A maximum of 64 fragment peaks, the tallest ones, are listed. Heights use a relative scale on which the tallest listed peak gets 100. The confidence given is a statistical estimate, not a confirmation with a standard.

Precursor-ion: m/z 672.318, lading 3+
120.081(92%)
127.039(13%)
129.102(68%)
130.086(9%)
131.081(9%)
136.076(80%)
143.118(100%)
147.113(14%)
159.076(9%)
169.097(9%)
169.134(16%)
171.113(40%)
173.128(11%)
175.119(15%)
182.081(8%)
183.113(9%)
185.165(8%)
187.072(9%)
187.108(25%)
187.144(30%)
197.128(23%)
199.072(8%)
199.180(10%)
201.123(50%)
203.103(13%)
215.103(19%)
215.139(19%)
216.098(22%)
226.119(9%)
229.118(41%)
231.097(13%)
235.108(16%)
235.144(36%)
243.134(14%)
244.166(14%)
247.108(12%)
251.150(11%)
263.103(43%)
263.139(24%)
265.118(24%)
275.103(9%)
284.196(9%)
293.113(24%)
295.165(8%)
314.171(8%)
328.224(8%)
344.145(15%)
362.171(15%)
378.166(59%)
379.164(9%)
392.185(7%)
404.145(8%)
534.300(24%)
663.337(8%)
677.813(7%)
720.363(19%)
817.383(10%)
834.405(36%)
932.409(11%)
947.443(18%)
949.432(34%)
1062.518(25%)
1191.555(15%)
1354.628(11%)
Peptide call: AVFDVEYELDNGEGSRSK (99%)
Mods: none
Molecular formula: C86H131N23O33
Calculated monoisotopic mass: 2013.9280 Da
Matched intensity: 46%
Cleavages seen: 10 of 17
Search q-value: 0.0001
Protein: Cofilin (AA0117_g4037, A0A177DJS2)
Residues: 76-93
Observed mass: 2013.932 Da
Termini: one end was not made by the enzyme
Order taken from the database: A1-V2, F3-E6, G14-S17
Labelled peaks:
- imm. F, 120.081
- y_1-18, 129.102
- y_1-17, 130.086
- imm. Y, 136.076
- a_2, 143.118
- y_1, 147.113
- b_2, 171.113
- internal DVE, 344.145
- internal VFD, 362.171
- y_5, 534.300
- y_6, 663.337
- y_12^2, 677.813
- y_7, 720.363
- y_8-17, 817.383
- y_8, 834.405
- y_9-17, 932.409
- y_9, 949.432
- y_10, 1062.518
- y_11, 1191.555
- y_12, 1354.628

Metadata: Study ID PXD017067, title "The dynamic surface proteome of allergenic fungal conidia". Experimental condition: organism: Alternaria alternata; material: resting conidia. Digested with trypsin. The mass spectrometer was Q Exactive.